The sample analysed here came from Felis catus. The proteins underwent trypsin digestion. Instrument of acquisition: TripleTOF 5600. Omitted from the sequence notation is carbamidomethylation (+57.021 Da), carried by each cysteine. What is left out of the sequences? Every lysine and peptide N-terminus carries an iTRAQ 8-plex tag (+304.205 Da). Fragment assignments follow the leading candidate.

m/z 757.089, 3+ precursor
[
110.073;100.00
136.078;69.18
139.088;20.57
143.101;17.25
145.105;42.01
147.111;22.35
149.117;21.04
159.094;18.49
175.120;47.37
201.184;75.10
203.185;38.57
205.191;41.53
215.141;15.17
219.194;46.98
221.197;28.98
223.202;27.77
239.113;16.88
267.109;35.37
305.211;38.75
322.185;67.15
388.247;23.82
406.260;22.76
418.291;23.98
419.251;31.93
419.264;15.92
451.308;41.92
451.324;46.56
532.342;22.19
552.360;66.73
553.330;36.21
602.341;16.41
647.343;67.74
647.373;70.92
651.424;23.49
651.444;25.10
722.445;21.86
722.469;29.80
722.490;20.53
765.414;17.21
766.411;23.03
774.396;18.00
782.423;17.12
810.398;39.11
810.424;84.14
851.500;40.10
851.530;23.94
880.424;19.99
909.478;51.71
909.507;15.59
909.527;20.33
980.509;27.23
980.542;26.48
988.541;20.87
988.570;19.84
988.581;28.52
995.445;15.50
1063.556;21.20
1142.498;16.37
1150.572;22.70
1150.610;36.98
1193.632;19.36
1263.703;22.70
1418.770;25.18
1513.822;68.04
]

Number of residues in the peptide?
Peptide length = 15 residues.

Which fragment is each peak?
451.324 = y1 +K, 552.360 = y2 +T, 651.444 = y3 +V, 722.469 = y4 +A, 851.500 = y5 +E, 988.570 = y6 +H, 419.251 = b1 +N, 532.342 = b2 +L, 647.373 = b3 +D, 810.424 = b4 +Y, 909.507 = b5 +V, 980.542 = b6 +A, 1418.770 = b10, 774.396 = b11++ +E, 1063.556 = b7-H2O, 1150.610 = b8-H2O, 1263.703 = b9-H2O, 765.414 = b11-H2O++, 110.073 = immonium H, 136.078 = immonium Y, 305.211 = intact tag

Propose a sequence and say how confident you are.
NLDYVATSIHEAVTK
Chance of being right: 0.99